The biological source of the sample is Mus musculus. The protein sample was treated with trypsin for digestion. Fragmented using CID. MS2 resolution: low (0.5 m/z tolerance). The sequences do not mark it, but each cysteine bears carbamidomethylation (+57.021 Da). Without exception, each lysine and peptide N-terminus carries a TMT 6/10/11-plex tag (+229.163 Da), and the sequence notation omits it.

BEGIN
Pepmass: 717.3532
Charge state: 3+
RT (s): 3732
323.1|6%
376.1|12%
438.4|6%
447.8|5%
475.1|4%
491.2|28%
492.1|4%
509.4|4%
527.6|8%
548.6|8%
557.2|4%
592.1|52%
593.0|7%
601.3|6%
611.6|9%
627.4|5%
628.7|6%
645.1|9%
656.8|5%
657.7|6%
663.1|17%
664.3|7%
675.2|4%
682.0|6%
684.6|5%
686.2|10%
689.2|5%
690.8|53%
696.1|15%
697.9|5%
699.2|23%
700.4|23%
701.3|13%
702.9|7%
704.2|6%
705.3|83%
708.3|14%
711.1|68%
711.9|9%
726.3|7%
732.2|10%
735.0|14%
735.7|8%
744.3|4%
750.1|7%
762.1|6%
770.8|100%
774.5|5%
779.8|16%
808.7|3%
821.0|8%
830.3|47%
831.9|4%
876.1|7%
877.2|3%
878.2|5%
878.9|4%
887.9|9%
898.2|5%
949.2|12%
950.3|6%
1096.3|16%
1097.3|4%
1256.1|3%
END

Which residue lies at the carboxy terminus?
K, that is, lysine.

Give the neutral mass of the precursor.
The expression (m/z − 1.00728) × 3 evaluates to 2149.038 Da.

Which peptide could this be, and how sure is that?
LQDYEAFCGSSATDK
How sure: confident, 99%
Not ruled out: none

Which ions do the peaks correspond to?
b12-H2O++ (770.8), p-H2O+++ (711.1), y3 (592.1), b13++ (830.3), y2 (491.2), y4 (663.1), b12++ (779.8), b7 (1096.3), y1 (376.1), b6 (949.2), b4-NH3 or y5-H2O (732.2), y4-H2O (645.1), b14++ (887.9), b7++ (548.6), y8++ (527.6), y3 iso1 (593.0), y9++ (601.3), b6 iso1 (950.3), b5 (878.2), y7++ (447.8), y2 iso1 (492.1), b7 iso1 (1097.3), b11++ (744.3)

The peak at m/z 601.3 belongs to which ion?
The signal at m/z 601.3 corresponds to y9++, namely the last 9 residues (FCGSSATDK), charge 2+.

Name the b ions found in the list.
b5, b6, b7, b11, b12, b13 and b14.

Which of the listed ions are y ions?
y1, y2, y3, y4, y7, y8 and y9.